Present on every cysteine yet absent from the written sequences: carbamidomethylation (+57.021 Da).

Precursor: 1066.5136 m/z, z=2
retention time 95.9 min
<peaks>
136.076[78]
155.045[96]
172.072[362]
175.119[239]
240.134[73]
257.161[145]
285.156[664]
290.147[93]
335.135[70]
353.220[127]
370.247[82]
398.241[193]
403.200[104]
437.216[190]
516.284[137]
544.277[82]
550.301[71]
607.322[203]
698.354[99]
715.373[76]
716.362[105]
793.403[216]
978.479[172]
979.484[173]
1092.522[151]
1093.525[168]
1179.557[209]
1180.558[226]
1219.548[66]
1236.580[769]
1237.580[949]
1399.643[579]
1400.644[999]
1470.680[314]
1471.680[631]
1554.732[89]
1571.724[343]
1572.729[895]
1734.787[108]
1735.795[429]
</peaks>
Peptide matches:
1) GNLLYTAYGSNGQWGLFDR - almost certain
Modified residues: none | Mass error: +0.2 ppm | Explained intensity: 66% | Cleavages seen: 16 of 18 | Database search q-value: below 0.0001 | Protein: Thylakoid lumenal 29 kDa protein (KIW84_022219, A0A9D4YA34) | Location: 214-232 | Protein's organism: Pisum sativum | Precursor neutral mass: 2131.013 Da | Order not shown by the fragments: G1-N2, G12-Q13
Annotated peaks: y11 M+1 1237.580, y11 1236.580, b3 285.156, y12 1399.643, b2 172.072, y14 1571.724, y13 1470.680, y1 175.119, y10 M+1 1180.558, y6 793.403, y10 1179.557, y5 607.322, b4 398.241, y3 437.216, y8 M+1 979.484, y8 978.479, y9 M+1 1093.525, y9 1092.522, a3 257.161, y15 1734.787, b7-NH3 716.362, b2-NH3 155.045, y2 290.147, a4 370.247, b5-NH3 544.277, imm Y 136.076, b7-H2O 715.373, y4 550.301, y11-NH3 1219.548

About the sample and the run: The origin of the sample is Lathyrus oleraceus. Experimental condition: material: chloroplast membrane fraction; extract: sucrose gradient membrane fraction, in-gel tryptic digest. Digest: trypsin. Acquired on Orbitrap Eclipse.